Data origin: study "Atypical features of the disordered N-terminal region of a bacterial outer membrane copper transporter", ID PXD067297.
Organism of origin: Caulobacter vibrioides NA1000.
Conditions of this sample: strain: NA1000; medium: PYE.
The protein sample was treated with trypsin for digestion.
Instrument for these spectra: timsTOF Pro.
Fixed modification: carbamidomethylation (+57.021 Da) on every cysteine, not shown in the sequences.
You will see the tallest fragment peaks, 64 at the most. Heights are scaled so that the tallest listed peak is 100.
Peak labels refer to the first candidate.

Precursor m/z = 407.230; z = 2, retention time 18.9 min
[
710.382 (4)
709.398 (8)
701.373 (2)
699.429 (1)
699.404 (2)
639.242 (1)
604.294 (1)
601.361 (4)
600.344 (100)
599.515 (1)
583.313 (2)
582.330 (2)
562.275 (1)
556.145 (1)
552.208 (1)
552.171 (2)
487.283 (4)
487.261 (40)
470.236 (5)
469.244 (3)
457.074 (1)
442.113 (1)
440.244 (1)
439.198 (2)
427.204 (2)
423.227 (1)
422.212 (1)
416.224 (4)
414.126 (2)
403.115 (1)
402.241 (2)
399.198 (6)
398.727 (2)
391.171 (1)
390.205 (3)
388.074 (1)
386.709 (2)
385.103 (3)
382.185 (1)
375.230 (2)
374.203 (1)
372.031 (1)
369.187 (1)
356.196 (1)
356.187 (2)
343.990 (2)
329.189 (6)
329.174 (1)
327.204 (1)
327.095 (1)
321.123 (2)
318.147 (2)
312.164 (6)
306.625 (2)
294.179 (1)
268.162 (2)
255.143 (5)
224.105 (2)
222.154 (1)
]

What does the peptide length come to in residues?
Length: 8 residues.

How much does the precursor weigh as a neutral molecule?
It is 812.445 Da, since (m/z − 1.00728) × 2 gives that value.

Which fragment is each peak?
- 329.189: y3 +GPR
- 416.224: y4 +S
- 487.261: y5 +A
- 600.344: y6 +L
- 699.404: y7 +V
- 327.204: b3 +NVL
- 255.143: y2-NH3
- 312.164: y3-NH3
- 399.198: y4-NH3
- 469.244: y5-H2O
- 470.236: y5-NH3
- 582.330: y6-H2O
- 583.313: y6-NH3
- 398.727: precursor-NH3++

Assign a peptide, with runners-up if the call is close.
NVLASGPR (confidence 99%)

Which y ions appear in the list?
y3, y4, y5, y6 and y7.

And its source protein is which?
N-formimino-L-glutamate deiminase (CCNA_01012, A0A0H3C6Y1), residues 354 to 361.